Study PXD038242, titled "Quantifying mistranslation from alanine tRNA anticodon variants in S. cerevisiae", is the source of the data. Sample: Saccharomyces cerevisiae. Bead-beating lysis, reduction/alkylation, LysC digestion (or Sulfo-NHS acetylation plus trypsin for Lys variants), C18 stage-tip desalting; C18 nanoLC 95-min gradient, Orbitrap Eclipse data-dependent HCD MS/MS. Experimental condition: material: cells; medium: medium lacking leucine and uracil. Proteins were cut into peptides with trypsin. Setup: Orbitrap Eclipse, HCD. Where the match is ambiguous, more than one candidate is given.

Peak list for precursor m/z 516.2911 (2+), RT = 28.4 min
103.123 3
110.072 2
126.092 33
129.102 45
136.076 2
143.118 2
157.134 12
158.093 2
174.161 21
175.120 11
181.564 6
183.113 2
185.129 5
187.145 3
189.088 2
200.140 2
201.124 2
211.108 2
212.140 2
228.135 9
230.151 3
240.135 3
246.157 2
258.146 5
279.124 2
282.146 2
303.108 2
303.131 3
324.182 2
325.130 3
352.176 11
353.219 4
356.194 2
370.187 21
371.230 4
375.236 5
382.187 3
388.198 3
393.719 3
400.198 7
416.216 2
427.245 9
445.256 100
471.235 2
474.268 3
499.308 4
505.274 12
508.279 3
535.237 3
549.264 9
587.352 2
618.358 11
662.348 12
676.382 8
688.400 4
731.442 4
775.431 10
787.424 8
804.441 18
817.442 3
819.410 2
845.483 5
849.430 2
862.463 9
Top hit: GK(ac)QK(ac)MSLR
Estimated confidence: 0.35
Alternative assignments: anything else (0.65)
Annotated peaks: 126.092 immonium K(ac)-NH3, 804.441 y6, 175.120 y1, 228.135 b2, 676.382 y5, 375.236 y3, 393.719 y6-H2O++, 211.108 b2-NH3, 356.194 b3, 143.118 immonium K(ac), 200.140 a2, 158.093 y1-NH3